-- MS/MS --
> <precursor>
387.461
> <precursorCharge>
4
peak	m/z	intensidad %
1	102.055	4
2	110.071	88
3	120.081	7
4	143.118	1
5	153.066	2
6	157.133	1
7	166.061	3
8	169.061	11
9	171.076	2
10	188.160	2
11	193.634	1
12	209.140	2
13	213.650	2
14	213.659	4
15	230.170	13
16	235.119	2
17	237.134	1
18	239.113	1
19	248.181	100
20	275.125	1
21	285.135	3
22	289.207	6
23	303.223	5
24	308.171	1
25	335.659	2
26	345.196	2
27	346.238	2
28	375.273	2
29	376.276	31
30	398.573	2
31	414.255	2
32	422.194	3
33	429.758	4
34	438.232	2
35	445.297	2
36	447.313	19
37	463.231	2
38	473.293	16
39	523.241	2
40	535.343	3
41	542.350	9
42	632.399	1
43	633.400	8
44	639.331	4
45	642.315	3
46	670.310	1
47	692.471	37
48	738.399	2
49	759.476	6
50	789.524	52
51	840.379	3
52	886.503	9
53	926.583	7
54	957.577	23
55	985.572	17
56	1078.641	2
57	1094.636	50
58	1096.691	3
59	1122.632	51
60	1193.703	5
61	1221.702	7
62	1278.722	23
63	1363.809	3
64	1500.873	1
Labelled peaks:
- 376.276: y1
- 447.313: y2
- 285.135: b2
- 422.194: b3
- 523.241: b4
- 670.310: b5
- 335.659: b5++
- 840.379: b7-H2O
- 642.315: a5
- 102.055: imm E
- 110.071: imm H
- 120.081: imm F
- 230.170: intact tag
Matches:
- FHHTFSTEIAK[TMT6plex], 0.90
Modifications: a TMT 6/10/11-plex tag on K11
Calculated monoisotopic mass: 1545.8143 Da
Share of listed intensity explained: 26%
Cleavages seen: 6 of 10
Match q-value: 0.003
Taxon: Homo sapiens
Residues the ladder does not order: F1-H2, S6-I9

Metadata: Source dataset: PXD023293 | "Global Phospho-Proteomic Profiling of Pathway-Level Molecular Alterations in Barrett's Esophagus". The sample was taken from Homo sapiens. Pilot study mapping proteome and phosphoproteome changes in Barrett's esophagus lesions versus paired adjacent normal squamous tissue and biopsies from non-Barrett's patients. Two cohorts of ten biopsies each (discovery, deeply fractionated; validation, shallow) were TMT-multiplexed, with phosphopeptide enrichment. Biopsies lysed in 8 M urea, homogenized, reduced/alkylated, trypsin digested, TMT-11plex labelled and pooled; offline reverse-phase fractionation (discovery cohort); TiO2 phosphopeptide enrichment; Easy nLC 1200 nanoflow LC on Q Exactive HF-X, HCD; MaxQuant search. Sample details: material: esophageal biopsy; multiplexed: Barrett's esophagus, paired adjacent normal and non-Barrett's control biopsies. Proteins were proteolysed with trypsin. Source instrument: Q Exactive HF-X. These are deconvoluted peaks, so an ion of higher charge, the precursor included, can appear at its 1+ m/z.